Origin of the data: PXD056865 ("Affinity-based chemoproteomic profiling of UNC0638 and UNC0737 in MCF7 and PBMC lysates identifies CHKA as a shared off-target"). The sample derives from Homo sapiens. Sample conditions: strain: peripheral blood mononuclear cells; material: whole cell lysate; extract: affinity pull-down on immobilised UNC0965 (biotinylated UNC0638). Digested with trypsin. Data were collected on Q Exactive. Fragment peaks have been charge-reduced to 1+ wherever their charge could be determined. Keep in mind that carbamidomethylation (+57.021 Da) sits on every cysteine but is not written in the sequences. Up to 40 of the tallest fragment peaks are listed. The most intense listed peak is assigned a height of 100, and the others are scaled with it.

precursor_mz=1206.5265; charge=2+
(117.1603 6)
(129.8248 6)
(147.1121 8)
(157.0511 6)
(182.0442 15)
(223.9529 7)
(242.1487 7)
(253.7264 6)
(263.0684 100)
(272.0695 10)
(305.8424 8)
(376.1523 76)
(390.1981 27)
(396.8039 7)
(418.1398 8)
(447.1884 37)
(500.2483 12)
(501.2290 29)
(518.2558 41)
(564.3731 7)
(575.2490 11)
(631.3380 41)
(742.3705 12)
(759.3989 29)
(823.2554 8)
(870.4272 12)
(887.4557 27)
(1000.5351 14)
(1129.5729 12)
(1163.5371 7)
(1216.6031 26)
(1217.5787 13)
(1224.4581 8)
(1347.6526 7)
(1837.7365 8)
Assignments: {"b2": 263.0684, "b3": 376.1523, "y5": 631.3380, "y4": 518.2558, "b4": 447.1884, "y6": 759.3989, "y4-NH3": 501.2290, "y3": 390.1981, "y7": 887.4557, "y10": 1216.6031, "y8": 1000.5351, "y6-NH3": 742.3705, "y7-NH3": 870.4272, "y4-H2O": 500.2483, "y9": 1129.5729, "b5": 575.2490, "y1": 147.1121, "internal-QCE": 418.1398, "internal-LQ": 242.1487, "y11": 1347.6526}
Call: DM[Oxidation]LAQCESNMSELQQLQNEK
ID confidence: firm, 99%
Mods: oxidation on M2
Explained intensity: 81%
Backbone bonds with an ion: 14 of 19
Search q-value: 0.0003
Protein: Serine/threonine-protein kinase 10 (STK10, O94804)
Residues the ladder does not order: D1-M2, C6-N9, N18-E19